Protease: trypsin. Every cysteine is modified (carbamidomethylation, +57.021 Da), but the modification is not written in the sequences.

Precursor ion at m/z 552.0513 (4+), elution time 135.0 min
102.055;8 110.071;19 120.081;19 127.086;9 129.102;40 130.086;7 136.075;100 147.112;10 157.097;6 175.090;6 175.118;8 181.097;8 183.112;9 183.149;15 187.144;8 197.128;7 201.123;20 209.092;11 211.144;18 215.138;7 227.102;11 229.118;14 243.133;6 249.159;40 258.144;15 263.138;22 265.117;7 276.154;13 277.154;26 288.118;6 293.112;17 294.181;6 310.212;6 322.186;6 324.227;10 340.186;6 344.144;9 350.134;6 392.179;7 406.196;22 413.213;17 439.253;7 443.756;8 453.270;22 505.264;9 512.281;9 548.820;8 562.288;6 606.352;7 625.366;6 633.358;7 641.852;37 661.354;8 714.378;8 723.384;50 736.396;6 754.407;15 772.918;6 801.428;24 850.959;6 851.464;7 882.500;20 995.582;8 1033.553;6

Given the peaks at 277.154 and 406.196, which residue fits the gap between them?
A gap of 129.042 fits glutamate (E), residue mass 129.043.

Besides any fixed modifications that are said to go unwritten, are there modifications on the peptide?
Modifications to report: none.

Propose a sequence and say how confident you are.
LYEVVGVYGETIKEIVHEK
Certainty: firm

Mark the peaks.
147.11: y1+ +K, 276.15: y2+ +E, 413.21: y3+ +H, 512.28: y4+ +V, 625.37: y5+ +I, 754.41: y6+ +E, 882.50: y7+ +K, 995.58: y8+ +I, 548.82: y9++ +T, 641.85: y11++ +GE, 723.38: y12++ +Y, 772.92: y13++ +V, 801.43: y14++ +G, 850.96: y15++ +V, 277.15: b2+ +LY, 406.20: b3+ +E, 505.26: b4+ +V, 661.35: b6+ +VG, 129.10: y1-H2O+, 130.09: y1-NH3+, 258.14: y2-H2O+, 736.40: y6-H2O+, 714.38: y12-H2O++, 249.16: a2+, 633.36: a6+, 157.10: int(VG), 187.14: int(TI-CO), 197.13: int(TI-H2O), 201.12: int(EV-CO), 215.14: int(TI), 229.12: int(EV), 243.13: int(EI), 263.14: int(VY), 265.12: int(YE-CO), 288.12: int(GET), 293.11: int(YE), 350.13: int(YGE), 392.18: int(YEV), 102.06: immonium E, 110.07: immonium H, 136.08: immonium Y, 851.46: y15++ iso1

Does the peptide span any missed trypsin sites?
Total missed: 1 (after K13).

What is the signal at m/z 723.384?
The peak at m/z 723.384 is assigned to y12++, which represents the last 12 residues (YGETIKEIVHEK), charge 2+.

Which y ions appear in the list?
y1, y2, y3, y4, y5, y6, y7, y8, y9, y11, y12, y13, y14 and y15.

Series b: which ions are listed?
b2, b3, b4 and b6.